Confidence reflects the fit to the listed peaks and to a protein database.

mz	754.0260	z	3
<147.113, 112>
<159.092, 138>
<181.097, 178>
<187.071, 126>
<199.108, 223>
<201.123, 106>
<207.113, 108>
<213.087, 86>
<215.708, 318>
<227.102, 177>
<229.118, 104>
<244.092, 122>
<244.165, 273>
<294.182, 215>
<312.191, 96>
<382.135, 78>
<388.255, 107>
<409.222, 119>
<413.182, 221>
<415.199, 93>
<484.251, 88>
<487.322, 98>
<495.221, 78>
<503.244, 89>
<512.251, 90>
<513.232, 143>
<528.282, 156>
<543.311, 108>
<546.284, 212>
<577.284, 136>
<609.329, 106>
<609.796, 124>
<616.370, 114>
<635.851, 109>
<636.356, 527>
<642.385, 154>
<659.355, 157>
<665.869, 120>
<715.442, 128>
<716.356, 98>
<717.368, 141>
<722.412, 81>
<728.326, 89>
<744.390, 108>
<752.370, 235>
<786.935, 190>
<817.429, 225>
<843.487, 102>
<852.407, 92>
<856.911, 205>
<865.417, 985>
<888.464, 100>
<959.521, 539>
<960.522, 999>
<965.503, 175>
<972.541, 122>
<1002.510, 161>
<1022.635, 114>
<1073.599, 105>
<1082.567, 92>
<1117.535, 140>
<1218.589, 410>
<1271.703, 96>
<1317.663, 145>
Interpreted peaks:
ion	m/z
y3 +FSR	409.222
y4 +H	546.284
y5 +L	659.355
y7 +GT	817.429
y8 +A	888.464
y9 +N	1002.510
y10 +D	1117.535
y11 +T	1218.589
y11^2	609.796
y12 +V	1317.663
y13^2 +W	752.370
y15^2 +PE	865.417
b2 +AD	187.071
b3 +G	244.092
y15-NH3^2	856.911
b6-H2O	513.232
PEW internal	413.182
EWV internal	415.199
PEWV internal	512.251
PEWVTD internal	728.326
imm W	159.092
Best candidate: ADGSSLPEWVTDNAGTLHFSR, 99%
Modifications: none; Molecular formula: C98H146N28O34; Monoisotopic mass: 2259.0556 Da; Share of listed intensity explained: 37%; Bonds covered: 13 of 20; Protein's organism: Bos taurus; Order not shown by the fragments: A1-D2, S4-L6, P7-E8, G15-T16, F19-R21
Likely also present: EAALTSEEVGADLEQVEVLQK (3+), giving y1 147.113, y3 388.255, y4 487.322, y5 616.370, y7 843.487, y8 972.541

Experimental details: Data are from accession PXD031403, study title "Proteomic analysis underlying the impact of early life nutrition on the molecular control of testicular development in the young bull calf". Species: Bos taurus. Sample conditions: material: testes parenchyma. Digest: trypsin. Instrument: Q Exactive, HCD.